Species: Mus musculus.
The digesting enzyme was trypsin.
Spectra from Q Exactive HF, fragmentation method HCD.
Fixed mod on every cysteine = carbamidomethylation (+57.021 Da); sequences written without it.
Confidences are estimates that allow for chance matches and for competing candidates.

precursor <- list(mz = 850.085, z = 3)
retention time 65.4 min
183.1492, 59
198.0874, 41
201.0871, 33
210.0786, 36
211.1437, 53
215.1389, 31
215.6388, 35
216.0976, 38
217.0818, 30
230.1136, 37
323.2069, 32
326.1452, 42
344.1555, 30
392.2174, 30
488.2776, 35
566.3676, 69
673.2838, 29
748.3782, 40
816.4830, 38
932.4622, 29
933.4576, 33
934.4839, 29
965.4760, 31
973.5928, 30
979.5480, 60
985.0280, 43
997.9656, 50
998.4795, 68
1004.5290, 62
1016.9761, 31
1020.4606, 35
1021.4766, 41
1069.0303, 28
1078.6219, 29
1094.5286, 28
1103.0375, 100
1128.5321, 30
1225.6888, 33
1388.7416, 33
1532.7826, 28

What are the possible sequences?
NTQPIMDTDGSYFVYSKLNVQK - 99%

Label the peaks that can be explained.
488.2776 → y4
816.4830 → y7
979.5480 → y8
1078.6219 → y9
1225.6888 → y10
1388.7416 → y11
1532.7826 → y13
932.4622 → y16(2+)
997.9656 → y17(2+)
1103.0375 → y19(2+)
216.0976 → b2
344.1555 → b3
1094.5286 → y19-17(2+)
198.0874 → b2-18
326.1452 → b3-18
1128.5321 → b20-18(2+)
183.1492 → internal-PI-28
211.1437 → internal-PI
217.0818 → internal-DT
230.1136 → internal-TQ
673.2838 → internal-PIMDTD